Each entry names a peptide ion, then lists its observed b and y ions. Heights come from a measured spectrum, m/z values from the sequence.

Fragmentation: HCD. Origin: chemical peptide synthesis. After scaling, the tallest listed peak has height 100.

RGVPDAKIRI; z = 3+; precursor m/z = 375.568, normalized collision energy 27
m=132.102 i=1 (y1)
m=205.629 i=1 (b4++)
m=214.130 i=2 (b2)
m=263.143 i=1 (b5++)
m=265.195 i=10 (y4++)
m=288.203 i=12 (y2)
m=300.713 i=65 (y5++)
m=313.198 i=30 (b3)
m=401.287 i=54 (y3)
m=406.753 i=4 (y7++)
m=410.251 i=1 (b4)
m=497.301 i=1 (b9++)
m=525.278 i=100 (b5)
m=529.382 i=18 (y4)
m=596.315 i=7 (b6)
m=600.419 i=11 (y5)
m=715.446 i=8 (y6)
m=724.410 i=1 (b7)
m=812.499 i=3 (y7)

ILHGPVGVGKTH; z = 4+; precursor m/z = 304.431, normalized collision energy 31
m=156.077 i=100 (y1)
m=182.621 i=5 (b3++)
m=193.113 i=2 (y3++)
m=221.624 i=16 (y4++)
m=233.138 i=2 (y7+++)
m=257.124 i=76 (y2)
m=265.489 i=3 (y8+++)
m=271.158 i=11 (y5++)
m=299.669 i=11 (y6++)
m=330.182 i=21 (y10+++)
m=364.234 i=5 (b3)
m=385.219 i=10 (y3)
m=397.730 i=5 (y8++)
m=421.256 i=5 (b4)
m=426.240 i=13 (y9++)
m=442.241 i=100 (y4)
m=494.770 i=5 (y10++)
m=541.309 i=13 (y5)
m=598.331 i=42 (y6)
m=697.399 i=10 (y7)

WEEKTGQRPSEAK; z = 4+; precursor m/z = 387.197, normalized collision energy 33
m=147.113 i=74 (y1)
m=218.150 i=100 (y2)
m=266.142 i=5 (y5++)
m=287.137 i=2 (b4++)
m=316.129 i=4 (b2)
m=344.193 i=6 (y6++)
m=347.193 i=3 (y3)
m=367.872 i=4 (y10+++)
m=410.886 i=1 (y11+++)
m=434.225 i=13 (y4)
m=436.733 i=91 (y8++)
m=445.172 i=1 (b3)
m=453.900 i=3 (y12+++)
m=467.225 i=1 (b12+++)
m=487.257 i=91 (y9++)
m=508.251 i=2 (b8++)
m=531.277 i=24 (y5)
m=551.304 i=19 (y10++)
m=556.778 i=1 (b9++)
m=615.826 i=3 (y11++)
m=664.815 i=1 (b11++)
m=687.378 i=4 (y6)
m=815.437 i=2 (y7)
m=872.458 i=8 (y8)
m=973.506 i=9 (y9)